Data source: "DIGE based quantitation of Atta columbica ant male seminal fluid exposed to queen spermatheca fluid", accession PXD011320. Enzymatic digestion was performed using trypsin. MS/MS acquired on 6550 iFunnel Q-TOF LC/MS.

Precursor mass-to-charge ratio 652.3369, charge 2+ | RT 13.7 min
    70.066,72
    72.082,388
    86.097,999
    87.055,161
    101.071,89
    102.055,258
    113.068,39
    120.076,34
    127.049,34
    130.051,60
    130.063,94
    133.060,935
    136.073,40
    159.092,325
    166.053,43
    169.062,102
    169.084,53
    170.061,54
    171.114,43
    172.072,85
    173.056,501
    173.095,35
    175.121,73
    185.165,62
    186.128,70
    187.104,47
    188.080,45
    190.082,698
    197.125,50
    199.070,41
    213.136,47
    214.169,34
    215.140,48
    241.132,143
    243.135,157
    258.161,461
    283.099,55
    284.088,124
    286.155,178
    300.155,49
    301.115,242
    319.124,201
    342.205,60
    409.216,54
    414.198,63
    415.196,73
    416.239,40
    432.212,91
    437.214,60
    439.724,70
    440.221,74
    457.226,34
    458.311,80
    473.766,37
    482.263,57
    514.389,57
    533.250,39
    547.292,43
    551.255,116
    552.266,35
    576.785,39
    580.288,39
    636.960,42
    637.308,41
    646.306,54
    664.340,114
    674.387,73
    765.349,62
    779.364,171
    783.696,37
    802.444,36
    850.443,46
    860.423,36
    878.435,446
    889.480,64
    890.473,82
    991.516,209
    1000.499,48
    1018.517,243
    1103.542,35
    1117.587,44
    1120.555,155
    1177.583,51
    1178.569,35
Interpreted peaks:
y1 175.121
y4 458.311
y6 674.387
y7 802.444
y8 889.480
y9 1018.517
y10 1117.587
b2 286.155
b3 415.196
y9-H2O 1000.499
a2 258.161
imm V 72.082
imm L/I 86.097
imm Q 101.071
imm E 102.055
imm W 159.092
Match: WVESQTDGIIR (85%)
Modifications: none
Theoretical neutral mass: 1302.6568 Da
Error: +1.9 ppm
Bonds covered: 7 of 10
Precursor neutral mass: 1302.659 Da
Specificity: one end was not made by the enzyme
Order taken from the database: T6-D7, G8-I10